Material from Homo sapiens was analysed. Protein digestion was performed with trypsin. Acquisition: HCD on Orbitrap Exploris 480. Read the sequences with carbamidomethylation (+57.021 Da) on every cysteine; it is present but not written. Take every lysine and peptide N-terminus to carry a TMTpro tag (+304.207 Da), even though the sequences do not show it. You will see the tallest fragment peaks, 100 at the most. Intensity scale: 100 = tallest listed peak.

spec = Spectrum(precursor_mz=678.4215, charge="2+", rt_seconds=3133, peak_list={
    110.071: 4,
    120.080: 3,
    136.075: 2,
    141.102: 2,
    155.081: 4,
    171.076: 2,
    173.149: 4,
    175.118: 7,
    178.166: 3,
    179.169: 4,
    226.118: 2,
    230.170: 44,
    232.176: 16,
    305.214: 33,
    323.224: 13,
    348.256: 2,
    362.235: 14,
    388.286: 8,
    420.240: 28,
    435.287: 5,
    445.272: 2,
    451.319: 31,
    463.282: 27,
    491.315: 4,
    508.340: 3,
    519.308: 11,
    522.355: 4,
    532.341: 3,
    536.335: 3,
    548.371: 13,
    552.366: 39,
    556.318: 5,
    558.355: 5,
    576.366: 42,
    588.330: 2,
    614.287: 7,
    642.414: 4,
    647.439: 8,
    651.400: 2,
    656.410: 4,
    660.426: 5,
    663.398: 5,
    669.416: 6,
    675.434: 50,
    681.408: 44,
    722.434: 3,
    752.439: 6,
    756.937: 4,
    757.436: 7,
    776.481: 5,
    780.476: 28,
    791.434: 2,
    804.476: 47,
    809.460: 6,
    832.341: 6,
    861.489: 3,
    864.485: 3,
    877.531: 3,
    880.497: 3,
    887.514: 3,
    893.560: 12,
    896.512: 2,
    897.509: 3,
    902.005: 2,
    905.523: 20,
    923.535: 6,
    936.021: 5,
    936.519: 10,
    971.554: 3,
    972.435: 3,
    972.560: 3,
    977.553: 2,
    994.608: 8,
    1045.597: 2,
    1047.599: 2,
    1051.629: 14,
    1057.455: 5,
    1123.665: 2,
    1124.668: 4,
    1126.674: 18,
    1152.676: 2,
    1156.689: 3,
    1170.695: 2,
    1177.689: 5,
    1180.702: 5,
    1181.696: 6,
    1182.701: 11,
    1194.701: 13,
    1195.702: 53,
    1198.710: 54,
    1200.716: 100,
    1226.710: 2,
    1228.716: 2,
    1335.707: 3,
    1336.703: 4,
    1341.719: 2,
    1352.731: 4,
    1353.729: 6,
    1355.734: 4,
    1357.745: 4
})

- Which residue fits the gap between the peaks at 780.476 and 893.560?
  A difference of 113.084 is observed; it matches leucine or isoleucine (L/I), residue mass 113.084.

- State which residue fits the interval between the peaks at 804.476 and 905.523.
  The step is 101.047; threonine (T) has residue mass 101.048 and matches it.

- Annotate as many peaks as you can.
    451.319 y1 +K
  552.366 y2 +T
  681.408 y3 +Q(deam)
  780.476 y4 +V
  893.560 y5 +L
  994.608 y6 +T
  362.235 b1 +G
  463.282 b2 +T
  576.366 b3 +L
  675.434 b4 +V
  804.476 b5 +Q(deam)
  905.523 b6 +T
  663.398 y3-18
  445.272 b2-18
  558.355 b3-18
  887.514 b6-18
  435.287 a2
  548.371 a3
  647.439 a4
  776.481 a5
  877.531 a6
  669.416 precursor-18^2
  305.214 cleaved tag

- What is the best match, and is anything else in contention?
  GTLVQ(deam)TK 0.99

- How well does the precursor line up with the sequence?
  Calculated m/z: 678.4231; error: -2.4 ppm.

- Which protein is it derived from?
  Histone H1.4 (H1-4, P10412), residues 91 to 97 (other genes whose proteins hold it: 4).

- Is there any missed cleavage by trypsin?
  Missed sites: 0.